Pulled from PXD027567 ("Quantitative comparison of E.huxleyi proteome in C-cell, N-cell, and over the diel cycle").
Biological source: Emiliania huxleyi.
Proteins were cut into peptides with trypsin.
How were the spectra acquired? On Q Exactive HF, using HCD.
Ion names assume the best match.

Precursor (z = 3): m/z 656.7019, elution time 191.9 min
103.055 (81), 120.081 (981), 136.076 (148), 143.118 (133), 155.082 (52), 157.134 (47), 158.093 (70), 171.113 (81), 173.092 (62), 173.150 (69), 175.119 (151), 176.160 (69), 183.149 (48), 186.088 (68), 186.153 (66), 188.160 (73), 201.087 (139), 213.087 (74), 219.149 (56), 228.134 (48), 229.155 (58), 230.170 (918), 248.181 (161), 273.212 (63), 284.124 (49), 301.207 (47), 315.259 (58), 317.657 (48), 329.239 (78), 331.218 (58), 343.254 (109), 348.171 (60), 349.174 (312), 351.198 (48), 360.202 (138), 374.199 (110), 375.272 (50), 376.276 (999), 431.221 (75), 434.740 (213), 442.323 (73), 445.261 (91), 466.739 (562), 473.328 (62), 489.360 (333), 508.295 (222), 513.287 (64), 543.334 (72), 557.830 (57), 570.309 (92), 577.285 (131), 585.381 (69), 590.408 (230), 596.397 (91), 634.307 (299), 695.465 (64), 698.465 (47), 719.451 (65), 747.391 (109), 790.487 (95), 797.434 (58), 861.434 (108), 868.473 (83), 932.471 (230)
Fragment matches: imm. F (120.081), cleaved tag (230.170), y1 (376.276), y2 (489.360), b3-CH4SO (513.287), b4-CH4SO (570.309), b3 (577.285), y3 (590.408), b4 (634.307), y4 (719.451), b5 (747.391), y5 (790.487), b6-CH4SO (797.434), b6 (861.434), b7-CH4SO (868.473), b7 (932.471)
Best hit: [TMT6plex]-M[Oxidation]AEGINAFVAETLK[TMT6plex]
Certainty: confident, 99%
Could also be: none
Mods: a TMT 6/10/11-plex tag on the N-terminus, oxidation on M1 and a TMT 6/10/11-plex tag on K14; Theoretical neutral mass: 1967.0803 Da; Explained intensity: 51%; Bond coverage: 10 of 13; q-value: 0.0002; Observed mass: 1967.084 Da